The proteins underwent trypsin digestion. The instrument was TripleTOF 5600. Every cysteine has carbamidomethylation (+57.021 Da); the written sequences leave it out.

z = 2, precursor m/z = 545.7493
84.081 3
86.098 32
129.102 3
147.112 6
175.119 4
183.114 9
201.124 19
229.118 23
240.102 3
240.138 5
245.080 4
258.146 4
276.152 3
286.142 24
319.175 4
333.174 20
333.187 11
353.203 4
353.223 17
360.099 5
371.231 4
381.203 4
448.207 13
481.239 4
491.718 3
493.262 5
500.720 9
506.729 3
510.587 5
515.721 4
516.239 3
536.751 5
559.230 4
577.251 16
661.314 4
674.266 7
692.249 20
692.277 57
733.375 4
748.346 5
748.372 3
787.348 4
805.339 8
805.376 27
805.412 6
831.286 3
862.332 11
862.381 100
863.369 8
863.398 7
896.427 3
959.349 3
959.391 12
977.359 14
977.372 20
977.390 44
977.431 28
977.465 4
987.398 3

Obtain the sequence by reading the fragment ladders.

Precursor (2+) at m/z 545.7493: neutral mass 1089.484 Da.

y ions read from the C-terminal end; the starting point is water plus a proton (19.018):
y1 147.112: +128.094 = K
y2 276.152: +129.040 = E
y3 333.174: +57.022 = G
y4 448.207: +115.033 = D
y5 577.251: +129.044 = E
y6 692.277: +115.026 = D
y8 862.381: +170.104 = maybe A + V, or G + L/I; order not shown
y9 977.390: +115.009 = D
From the last y ion up to MH+: 113.10 = L/I

Take a proton (1.007) as the start and read the b series from the N-terminus:
b2 229.118: +228.111 = maybe D + L/I, or E + V, or M + P; order not shown
b3 286.142: +57.024 = G

The complement of y 692.277 lies 113.08 from b 286.142: L/I

Calculated mass 1089.483 Da; matched peptide LDGLDEDGEK. These steps cannot tell L from I.

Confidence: very strong, 99%
Annotation: 84.081 = imm(K-NH3); 86.098 = imm(L/I); 129.102 = y1-H2O; 147.112 = y1; 201.124 = a2; 229.118 = b2; 258.146 = a3; 276.152 = y2; 286.142 = b3; 333.174 = y3; 448.207 = y4; 536.751 = precursor-H2O++; 559.230 = y5-H2O; 577.251 = y5; 674.266 = y6-H2O; 692.277 = y6; 787.348 = y7-H2O; 862.381 = y8; 959.391 = y9-H2O; 977.390 = y9